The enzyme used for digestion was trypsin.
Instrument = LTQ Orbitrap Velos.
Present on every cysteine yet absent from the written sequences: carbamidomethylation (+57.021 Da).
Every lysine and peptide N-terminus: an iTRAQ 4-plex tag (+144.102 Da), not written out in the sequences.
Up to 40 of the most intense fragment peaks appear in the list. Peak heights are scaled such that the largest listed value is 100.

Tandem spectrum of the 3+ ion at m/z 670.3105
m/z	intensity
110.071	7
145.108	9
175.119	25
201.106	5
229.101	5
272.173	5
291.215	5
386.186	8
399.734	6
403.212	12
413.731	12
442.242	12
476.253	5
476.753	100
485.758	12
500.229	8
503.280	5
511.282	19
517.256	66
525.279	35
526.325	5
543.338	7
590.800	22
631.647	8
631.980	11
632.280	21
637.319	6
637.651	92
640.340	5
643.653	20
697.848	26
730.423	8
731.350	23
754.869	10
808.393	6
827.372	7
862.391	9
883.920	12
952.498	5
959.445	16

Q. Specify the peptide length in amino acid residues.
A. Length: 16 residues.

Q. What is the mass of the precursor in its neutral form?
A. Using (m/z − 1.00728) × 3, the mass is 2007.910 Da.

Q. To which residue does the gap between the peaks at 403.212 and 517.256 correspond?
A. Subtraction gives 114.044, which matches the residue mass of asparagine (N) (114.043).

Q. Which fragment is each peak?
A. 175.119 is y1 +R; 403.212 is y3 +PM; 517.256 is y4 +N; 632.280 is y5 +D; 731.350 is y6 +V; 862.391 is y7 +M; 959.445 is y8 +P; 543.338 is b3 +IER; 272.173 is b3^2; 413.731 is b6^2 +PGE; 442.242 is b7^2 +G; 386.186 is y3-NH3; 500.229 is y4-NH3; 827.372 is y15-H3PO4^2; 952.498 is b8-H3PO4; 476.753 is b8-H3PO4^2; 525.279 is b9-H3PO4^2; 590.800 is b10-H3PO4^2; 640.340 is b11-H3PO4^2; 697.848 is b12-H3PO4^2; 754.869 is b13-H3PO4^2; 637.651 is p-H3PO4^3; 201.106 is int. PM-CO; 229.101 is int. PM; 145.108 is whole tag

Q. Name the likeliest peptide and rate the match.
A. {"IERPGEGS(ph)PMVDNPMR": 0.99}

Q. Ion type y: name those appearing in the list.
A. y1, y3, y4, y5, y6, y7 and y8.

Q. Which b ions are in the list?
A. b3, b6 and b7.

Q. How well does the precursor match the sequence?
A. By calculation the m/z is 670.3083, which means an error of +3.4 ppm.

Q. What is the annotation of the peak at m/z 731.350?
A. The signal at m/z 731.350 is annotated y6: the last 6 residues (VDNPMR), charge 1+.